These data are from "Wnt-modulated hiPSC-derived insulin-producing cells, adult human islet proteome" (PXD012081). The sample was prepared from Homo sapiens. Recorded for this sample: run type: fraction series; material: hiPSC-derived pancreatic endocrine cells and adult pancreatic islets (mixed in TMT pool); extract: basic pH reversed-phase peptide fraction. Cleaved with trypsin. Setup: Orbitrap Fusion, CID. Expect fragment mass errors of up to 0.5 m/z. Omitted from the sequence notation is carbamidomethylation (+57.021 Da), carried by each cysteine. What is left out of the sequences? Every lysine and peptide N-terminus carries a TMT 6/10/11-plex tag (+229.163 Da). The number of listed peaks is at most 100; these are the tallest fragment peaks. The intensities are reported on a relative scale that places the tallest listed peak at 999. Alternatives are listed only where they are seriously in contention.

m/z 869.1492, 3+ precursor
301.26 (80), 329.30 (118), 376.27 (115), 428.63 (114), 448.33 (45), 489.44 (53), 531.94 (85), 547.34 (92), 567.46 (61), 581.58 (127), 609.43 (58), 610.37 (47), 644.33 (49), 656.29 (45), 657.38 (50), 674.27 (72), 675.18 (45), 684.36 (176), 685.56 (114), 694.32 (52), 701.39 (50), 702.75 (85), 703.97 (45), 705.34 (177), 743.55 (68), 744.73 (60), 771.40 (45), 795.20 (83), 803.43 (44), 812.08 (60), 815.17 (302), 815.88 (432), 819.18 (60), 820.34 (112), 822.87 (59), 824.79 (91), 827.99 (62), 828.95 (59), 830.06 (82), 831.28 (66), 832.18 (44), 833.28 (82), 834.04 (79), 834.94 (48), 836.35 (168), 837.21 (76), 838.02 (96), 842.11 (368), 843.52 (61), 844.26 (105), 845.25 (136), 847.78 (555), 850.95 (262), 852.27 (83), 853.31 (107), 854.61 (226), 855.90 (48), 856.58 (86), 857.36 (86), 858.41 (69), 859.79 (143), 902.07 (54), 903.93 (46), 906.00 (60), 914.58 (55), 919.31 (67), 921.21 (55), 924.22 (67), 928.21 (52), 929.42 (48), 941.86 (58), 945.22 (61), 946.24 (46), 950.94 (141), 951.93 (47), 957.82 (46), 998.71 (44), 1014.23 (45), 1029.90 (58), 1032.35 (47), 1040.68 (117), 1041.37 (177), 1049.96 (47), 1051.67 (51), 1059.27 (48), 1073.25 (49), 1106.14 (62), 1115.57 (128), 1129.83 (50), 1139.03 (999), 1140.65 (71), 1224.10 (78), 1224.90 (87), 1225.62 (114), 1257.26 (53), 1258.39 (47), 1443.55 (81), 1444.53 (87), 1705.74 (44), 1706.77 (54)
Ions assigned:
376.27  y1
705.34  y4
820.34  y5
928.21  y12++
1041.37  y14++
1139.03  y16++
329.30  b1
844.26  b11++
950.94  b13++
1115.57  b16++
803.43  y5-NH3
301.26  a1
Interpretation: VPVPEDKYTAQVDAEEK [secure, 99%]
PTMs: only the fixed ones | Mass error: +0.1 ppm | Intensity explained: 22% | Taxon: Homo sapiens | Precursor neutral mass: 2604.426 Da